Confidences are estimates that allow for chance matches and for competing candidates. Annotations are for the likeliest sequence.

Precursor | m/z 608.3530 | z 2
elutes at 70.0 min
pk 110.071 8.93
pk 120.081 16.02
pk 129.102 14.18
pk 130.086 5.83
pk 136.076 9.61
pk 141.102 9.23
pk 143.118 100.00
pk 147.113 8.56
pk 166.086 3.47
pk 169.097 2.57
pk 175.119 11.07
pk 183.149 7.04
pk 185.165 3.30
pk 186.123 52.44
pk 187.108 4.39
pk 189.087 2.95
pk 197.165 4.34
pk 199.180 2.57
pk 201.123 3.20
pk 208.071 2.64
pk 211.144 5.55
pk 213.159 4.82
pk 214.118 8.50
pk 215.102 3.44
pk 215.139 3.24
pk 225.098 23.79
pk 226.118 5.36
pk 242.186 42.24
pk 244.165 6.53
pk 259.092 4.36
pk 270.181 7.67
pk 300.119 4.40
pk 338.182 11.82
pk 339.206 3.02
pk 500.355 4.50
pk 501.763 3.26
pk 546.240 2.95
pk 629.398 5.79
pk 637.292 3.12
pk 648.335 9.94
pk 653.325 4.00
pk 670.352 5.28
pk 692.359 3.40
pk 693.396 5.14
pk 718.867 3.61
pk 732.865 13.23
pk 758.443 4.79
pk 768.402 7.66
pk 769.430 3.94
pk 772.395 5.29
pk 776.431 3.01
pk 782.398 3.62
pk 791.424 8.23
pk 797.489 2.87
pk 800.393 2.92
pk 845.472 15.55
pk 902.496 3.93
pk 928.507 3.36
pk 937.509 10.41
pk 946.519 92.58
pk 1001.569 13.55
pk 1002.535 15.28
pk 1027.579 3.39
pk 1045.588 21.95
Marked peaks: y1 (175.12); y4 (500.36); y5 (629.40); y6 (758.44); y7 (845.47); y8 (946.52); y9 (1045.59); b2 (270.18); y9-H2O (1027.58); a1 (143.12); a2 (242.19); int(VI-CO) (185.17); int(TS) (189.09); int(VT) (201.12); int(VI) (213.16); int(EE) (259.09)
Peptide call: (+57.02)-IVTSEEVIIR, 0.85; else something unlisted, 0.15
PTMs: carbamidomethylation on the N-terminus; Formula: C53H94N14O18; Calculated monoisotopic mass: 1214.6871 Da; Matched intensity: 47%; Bonds covered: 7 of 9; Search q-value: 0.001; Source protein: Neuroplastin (NPTN, A0A3Q1LL79); Protein's organism: Bos taurus; Stretches of unproven order: V7-I9

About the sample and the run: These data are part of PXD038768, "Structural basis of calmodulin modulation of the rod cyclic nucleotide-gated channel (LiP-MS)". Organism(s): Bos taurus. The proteins had been digested by trypsin. The instrument was Orbitrap Exploris 480, and the fragmentation method was HCD.